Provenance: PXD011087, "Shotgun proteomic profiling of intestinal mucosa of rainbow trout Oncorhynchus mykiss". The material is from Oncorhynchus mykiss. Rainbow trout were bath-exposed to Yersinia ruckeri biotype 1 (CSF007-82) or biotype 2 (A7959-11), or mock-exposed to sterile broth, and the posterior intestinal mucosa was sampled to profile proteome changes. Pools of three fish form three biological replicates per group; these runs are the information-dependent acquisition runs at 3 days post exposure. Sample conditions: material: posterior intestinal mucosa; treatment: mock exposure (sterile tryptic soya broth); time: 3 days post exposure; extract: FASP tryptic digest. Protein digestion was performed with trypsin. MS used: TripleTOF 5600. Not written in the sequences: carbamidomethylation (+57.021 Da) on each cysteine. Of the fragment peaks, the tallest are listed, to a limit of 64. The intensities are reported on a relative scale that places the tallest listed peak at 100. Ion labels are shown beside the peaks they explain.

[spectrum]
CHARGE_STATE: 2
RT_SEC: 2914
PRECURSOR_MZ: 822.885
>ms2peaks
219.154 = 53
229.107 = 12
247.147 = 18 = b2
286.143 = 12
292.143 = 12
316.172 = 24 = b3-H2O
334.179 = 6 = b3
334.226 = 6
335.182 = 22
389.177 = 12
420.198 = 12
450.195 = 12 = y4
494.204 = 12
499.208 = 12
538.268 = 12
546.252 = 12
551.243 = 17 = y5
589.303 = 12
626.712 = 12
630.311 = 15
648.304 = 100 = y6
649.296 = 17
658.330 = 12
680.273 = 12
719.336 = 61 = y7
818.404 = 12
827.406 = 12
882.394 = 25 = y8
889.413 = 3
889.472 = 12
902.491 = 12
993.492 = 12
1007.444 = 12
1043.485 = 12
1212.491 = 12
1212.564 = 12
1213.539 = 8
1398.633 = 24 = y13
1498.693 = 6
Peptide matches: {"FVSVSDQYAPTDMGK": 0.99}
Modifications: none | Formula: C72H109N17O25S | Monoisotopic mass: 1643.7501 Da | Bonds covered: 7 of 14 | Neutral mass: 1643.755 Da